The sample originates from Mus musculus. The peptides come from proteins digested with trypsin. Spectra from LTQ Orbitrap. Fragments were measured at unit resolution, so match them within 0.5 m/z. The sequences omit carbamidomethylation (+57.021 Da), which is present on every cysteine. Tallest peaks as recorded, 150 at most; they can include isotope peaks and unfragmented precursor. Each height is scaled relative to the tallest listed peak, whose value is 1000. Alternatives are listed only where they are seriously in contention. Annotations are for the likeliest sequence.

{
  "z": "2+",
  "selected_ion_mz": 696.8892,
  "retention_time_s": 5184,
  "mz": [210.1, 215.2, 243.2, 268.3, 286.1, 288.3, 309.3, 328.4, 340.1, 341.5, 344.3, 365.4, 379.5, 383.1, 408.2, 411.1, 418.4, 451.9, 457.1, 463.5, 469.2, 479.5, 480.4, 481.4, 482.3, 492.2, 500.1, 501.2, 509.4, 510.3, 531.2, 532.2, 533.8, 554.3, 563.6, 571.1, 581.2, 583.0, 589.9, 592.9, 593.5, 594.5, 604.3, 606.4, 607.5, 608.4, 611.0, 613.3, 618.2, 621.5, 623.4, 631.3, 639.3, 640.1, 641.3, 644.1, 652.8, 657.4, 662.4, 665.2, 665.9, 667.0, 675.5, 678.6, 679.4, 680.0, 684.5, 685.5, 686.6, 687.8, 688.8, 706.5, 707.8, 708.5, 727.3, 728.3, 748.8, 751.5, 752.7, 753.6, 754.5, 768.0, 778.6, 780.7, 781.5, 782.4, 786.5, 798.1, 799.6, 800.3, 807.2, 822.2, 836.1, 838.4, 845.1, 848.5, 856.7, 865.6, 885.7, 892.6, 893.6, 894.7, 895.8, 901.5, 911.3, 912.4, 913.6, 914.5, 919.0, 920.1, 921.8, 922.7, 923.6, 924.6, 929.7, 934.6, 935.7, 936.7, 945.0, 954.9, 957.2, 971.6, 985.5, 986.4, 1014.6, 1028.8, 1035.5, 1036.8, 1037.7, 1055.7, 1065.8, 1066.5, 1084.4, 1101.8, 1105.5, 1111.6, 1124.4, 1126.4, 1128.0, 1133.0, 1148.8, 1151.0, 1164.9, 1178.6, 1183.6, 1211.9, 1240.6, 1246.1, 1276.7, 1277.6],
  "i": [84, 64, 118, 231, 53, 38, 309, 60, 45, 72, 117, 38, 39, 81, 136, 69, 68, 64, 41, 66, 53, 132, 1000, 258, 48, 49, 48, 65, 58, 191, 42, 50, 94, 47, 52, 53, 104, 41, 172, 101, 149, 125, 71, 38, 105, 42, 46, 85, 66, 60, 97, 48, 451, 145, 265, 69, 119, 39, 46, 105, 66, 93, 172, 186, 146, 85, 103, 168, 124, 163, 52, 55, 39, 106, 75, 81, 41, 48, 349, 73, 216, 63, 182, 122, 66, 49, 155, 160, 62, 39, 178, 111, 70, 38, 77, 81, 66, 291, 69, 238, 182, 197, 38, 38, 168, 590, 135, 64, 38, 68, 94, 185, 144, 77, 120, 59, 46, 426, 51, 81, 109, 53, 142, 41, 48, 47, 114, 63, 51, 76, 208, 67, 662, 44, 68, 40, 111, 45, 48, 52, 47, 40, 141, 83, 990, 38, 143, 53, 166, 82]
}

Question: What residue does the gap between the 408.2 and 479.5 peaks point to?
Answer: Subtraction gives 71.3, which matches the residue mass of alanine (A) (71.0).

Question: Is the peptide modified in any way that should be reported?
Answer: Yes, record a heavy SILAC label on K13.

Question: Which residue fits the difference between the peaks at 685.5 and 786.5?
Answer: The interval measures 101.0 and matches threonine (T), residue mass 101.0.

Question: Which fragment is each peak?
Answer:
mz,ion
210.1,y2
215.2,b2
309.3,y3
408.2,y4
457.1,b4
479.5,y5
589.9,y11++
607.5,y6
608.4,y6 13C
639.3,y12++
685.5,b6
687.8,p-H2O++
708.5,y7
786.5,b7
936.7,y9
985.5,b9
986.4,b9 13C
1065.8,y10
1066.5,b10-H2O
1084.4,b10
1178.6,y11
1183.6,b11
1240.6,b12

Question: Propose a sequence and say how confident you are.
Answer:
* DVIEEVTQAVVGK(+6.02): confident, 99%

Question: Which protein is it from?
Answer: Golgb1 protein (Golgb1, B2RWW2), residues 1772 to 1784.

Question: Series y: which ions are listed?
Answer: y2, y3, y4, y5, y6, y7, y9, y10, y11 and y12.